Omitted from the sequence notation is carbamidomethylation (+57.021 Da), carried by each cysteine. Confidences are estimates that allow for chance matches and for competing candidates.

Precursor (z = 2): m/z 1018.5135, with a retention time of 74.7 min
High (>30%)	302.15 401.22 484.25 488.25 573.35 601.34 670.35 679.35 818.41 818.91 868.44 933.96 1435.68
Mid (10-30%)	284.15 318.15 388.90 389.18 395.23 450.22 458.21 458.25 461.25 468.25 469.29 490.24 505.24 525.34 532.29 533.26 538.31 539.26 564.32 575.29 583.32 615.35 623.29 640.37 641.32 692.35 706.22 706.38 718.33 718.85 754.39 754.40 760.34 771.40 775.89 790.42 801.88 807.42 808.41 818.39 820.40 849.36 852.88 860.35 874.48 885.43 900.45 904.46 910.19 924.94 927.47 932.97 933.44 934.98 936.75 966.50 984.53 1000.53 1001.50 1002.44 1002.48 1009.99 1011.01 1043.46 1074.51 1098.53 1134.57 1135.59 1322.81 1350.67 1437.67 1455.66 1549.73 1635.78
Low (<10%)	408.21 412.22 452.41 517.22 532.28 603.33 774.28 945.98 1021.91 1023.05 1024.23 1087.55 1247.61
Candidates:
- GLMVSLSTDDPLQFHFTK	99%
Calculated monoisotopic mass: 2035.0085 Da
Error: +2.0 ppm
Matched intensity: 36%
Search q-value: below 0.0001
Protein: AMP deaminase 2 (AMPD2, Q01433)
Residues: 702-719
Organism: Homo sapiens
Precursor neutral mass: 2035.012 Da
Fragment ions: 284.15 is b3-H2O; 302.15 is b3; 318.15 is internal MVS; 395.23 is y3; 401.22 is b4; 488.25 is b5; 532.28 is y4; 583.32 is b6-H2O; 601.34 is b6; 670.35 is b7-H2O; 679.35 is y5; 771.40 is b8-H2O; 807.42 is y6; 818.41 is y14++; 818.91 is y14++ 13C; 904.46 is b9; 924.94 is y16-NH3++; 933.44 is y16++; 1000.53 is y8-NH3; 1009.99 is precursor-NH3++; 1098.53 is b11-H2O; 1247.61 is y10; 1435.68 is y12; 1635.78 is y14

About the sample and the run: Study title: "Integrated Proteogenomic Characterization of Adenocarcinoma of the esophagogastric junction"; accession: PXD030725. Biological source: Homo sapiens. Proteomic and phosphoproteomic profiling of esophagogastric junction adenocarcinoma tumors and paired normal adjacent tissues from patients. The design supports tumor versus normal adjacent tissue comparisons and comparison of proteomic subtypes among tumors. Sample details: material: esophagogastric junction tissue. The proteins were cleaved with trypsin. Instrument | autoflex.